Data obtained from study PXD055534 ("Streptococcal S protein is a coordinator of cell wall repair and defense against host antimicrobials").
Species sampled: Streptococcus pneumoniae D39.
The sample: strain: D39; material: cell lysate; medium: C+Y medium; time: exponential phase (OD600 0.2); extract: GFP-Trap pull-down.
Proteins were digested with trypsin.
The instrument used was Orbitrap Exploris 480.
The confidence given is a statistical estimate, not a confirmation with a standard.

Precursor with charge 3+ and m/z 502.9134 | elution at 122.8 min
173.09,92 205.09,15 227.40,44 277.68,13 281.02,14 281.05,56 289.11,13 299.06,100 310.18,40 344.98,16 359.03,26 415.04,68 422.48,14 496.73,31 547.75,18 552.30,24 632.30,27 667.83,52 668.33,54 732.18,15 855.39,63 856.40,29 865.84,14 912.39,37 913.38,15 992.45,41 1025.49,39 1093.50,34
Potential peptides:
1. TAAGITHGMDELYK	99%
Calculated mass: 1505.7184 Da
Error: -0.0 ppm
Intensity explained: 46%
Bonds covered: 7 of 13
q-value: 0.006
Protein: Green fluorescent protein (GFP, P42212)
Species: Aequorea victoria
Observed mass: 1505.718 Da
Peptide ends: one end was not made by the enzyme
Peak annotations: 310.18 y2 +YK, 552.30 y4 +EL, 855.39 y7 +GMD, 992.45 y8 +H, 496.73 y8^2+, 1093.50 y9 +T, 632.30 y11^2+ +GI, 667.83 y12^2+ +A, 173.09 b2 +TA, 668.33 y12^2+ iso1